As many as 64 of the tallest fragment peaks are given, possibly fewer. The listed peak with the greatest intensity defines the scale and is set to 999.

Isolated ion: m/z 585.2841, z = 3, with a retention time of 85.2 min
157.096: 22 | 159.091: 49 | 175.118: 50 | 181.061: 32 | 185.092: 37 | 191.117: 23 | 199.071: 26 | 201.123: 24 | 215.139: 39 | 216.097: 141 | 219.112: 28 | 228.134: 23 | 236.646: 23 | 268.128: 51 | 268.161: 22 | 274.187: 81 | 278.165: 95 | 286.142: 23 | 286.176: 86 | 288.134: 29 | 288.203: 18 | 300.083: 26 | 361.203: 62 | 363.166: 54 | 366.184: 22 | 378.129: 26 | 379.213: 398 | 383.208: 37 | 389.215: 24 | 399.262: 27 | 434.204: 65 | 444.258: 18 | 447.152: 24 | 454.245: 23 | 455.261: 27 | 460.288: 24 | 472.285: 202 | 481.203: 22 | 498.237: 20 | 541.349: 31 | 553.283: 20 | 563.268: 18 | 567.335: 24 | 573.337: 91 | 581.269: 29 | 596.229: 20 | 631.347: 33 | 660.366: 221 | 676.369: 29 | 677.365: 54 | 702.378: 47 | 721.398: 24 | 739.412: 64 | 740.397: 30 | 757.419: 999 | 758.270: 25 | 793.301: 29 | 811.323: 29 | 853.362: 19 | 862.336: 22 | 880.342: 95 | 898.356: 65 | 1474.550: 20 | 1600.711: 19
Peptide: SQFAFDDSVPSTPLSR, 99%
Modified residues: none
Precursor error: -0.8 ppm
Explained intensity: 72%
Bond coverage: 11 of 15
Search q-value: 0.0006
Precursor neutral mass: 1752.830 Da
Residues the ladder does not order: S1-Q2, P13-S15
Interpreted peaks: 157.096: PS-CO internal | 175.118: y1 | 185.092: PS internal | 191.117: FA-CO internal | 199.071: b2-NH3 | 201.123: LS internal | 216.097: b2 | 219.112: FA internal | 228.134: y4-NH3^2 | 236.646: y4^2 | 278.165: y5-H2O^2 | 363.166: b3 | 366.184: FAF internal | 378.129: FDD internal | 379.213: y7^2 | 434.204: b4 | 455.261: y4-NH3 | 472.285: y4 | 563.268: b5-H2O | 573.337: y5 | 581.269: b5 | 660.366: y6 | 739.412: y7-H2O | 740.397: y7-NH3 | 757.419: y7 | 811.323: b7 | 880.342: b8-H2O | 898.356: b8

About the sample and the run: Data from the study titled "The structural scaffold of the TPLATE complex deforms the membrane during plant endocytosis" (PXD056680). Sample origin: Arabidopsis thaliana. For digestion, trypsin was used.